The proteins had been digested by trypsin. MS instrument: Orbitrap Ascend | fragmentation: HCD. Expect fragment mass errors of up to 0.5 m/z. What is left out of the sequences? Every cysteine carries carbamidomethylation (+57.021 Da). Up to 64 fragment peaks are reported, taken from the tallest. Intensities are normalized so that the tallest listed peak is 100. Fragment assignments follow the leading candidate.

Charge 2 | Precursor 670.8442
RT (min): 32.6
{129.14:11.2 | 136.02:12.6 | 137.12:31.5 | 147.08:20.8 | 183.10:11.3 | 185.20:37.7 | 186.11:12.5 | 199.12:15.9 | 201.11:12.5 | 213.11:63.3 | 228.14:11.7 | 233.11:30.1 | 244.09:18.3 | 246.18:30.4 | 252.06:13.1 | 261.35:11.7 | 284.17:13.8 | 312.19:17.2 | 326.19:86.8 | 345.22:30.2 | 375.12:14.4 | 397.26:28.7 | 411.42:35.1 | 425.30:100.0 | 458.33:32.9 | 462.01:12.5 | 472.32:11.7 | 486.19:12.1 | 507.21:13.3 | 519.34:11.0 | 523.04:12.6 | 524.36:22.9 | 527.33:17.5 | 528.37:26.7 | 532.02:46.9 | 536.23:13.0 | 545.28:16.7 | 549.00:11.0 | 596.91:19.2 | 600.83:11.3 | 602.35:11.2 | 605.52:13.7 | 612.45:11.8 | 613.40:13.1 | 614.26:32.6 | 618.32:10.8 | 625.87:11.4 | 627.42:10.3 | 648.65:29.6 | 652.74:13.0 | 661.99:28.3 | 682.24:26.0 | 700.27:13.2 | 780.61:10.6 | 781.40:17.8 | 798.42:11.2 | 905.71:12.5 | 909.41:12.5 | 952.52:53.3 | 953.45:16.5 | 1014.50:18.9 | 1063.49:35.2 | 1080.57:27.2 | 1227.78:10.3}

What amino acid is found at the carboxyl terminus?
Lysine (K)

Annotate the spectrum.
y8 952.52
y10++ 614.26
y1-H2O 137.12
a2 233.11
parent-H2O++ 661.99
y9 1080.57
y4-NH3 528.37
y5 682.24
y6 781.40
y4-H2O 527.33
y4 545.28
y8 isotope 953.45
y2 284.17
b2 261.35
y10 1227.78

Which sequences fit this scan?
1. IFQGNVHNFEK[+8.0142], 99%

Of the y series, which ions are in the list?
y2, y4, y5, y6, y8, y9 and y10.

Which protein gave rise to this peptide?
U5 small nuclear ribonucleoprotein 40 kDa protein (SNRNP40, Q96DI7), residues 276 to 286.

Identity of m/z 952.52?
At m/z 952.52 the ion is y8, which denotes the last 8 residues (GNVHNFEK), charge 1+.